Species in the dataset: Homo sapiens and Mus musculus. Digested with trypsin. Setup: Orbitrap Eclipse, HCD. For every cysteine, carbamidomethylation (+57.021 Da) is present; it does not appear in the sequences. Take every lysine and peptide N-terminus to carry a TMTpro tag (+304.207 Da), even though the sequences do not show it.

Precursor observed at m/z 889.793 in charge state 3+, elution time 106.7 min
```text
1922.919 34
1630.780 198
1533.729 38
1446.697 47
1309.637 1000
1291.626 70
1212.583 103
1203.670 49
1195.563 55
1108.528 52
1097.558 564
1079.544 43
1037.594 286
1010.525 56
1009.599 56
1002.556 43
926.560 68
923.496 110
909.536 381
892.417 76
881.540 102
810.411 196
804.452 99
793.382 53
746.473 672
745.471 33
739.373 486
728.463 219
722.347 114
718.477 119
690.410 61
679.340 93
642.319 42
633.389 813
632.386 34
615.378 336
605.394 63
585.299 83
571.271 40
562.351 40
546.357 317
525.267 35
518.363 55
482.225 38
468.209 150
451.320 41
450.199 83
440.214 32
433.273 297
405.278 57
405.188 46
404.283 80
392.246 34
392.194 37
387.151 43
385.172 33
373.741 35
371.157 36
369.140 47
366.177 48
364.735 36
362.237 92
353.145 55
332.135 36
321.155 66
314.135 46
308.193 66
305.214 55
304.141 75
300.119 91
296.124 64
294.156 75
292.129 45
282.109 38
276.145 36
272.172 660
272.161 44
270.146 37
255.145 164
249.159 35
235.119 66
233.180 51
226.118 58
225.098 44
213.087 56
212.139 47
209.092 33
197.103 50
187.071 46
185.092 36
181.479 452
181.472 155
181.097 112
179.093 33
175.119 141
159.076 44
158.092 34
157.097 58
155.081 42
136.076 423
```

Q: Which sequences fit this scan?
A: GALSLYQPSHPDSSLAPGPSEPR, probability 99%

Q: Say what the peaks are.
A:
imm Y: 136.076
int PG: 155.081
int PS-CO: 157.097
y1-NH3: 158.092
y1: 175.119
int PS: 185.092
int SH-CO: 197.103
int PD: 213.087
int SH: 225.098
int QP: 226.118
int HP: 235.119
y2-NH3: 255.145
int ALS: 272.161
y2: 272.172
int PDS-H2O: 282.109
int YQ: 292.129
int PSE-H2O: 296.124
int PDS: 300.119
cleaved tag: 305.214
int PSE: 314.135
b1: 362.237
int GPSE: 371.157
int PDSS: 387.151
a2: 405.278
b2: 433.273
int PGPSE: 468.209
a3: 518.363
b3: 546.357
int PDSSLA: 571.271
y5: 585.299
a4: 605.394
b4-H2O: 615.378
b4: 633.389
y6: 642.319
a5: 718.477
y7-NH3: 722.347
b5-H2O: 728.463
y7: 739.373
b5: 746.473
y8-NH3: 793.382
y8: 810.411
a6: 881.540
b6: 909.536
y9: 923.496
a7: 1009.599
y10: 1010.525
b7: 1037.594
y11-H2O: 1079.544
y11: 1097.558
y12-NH3: 1195.563
b9-H2O: 1203.670
y12: 1212.583
y13-H2O: 1291.626
y13: 1309.637
y14: 1446.697
y15: 1533.729
y16: 1630.780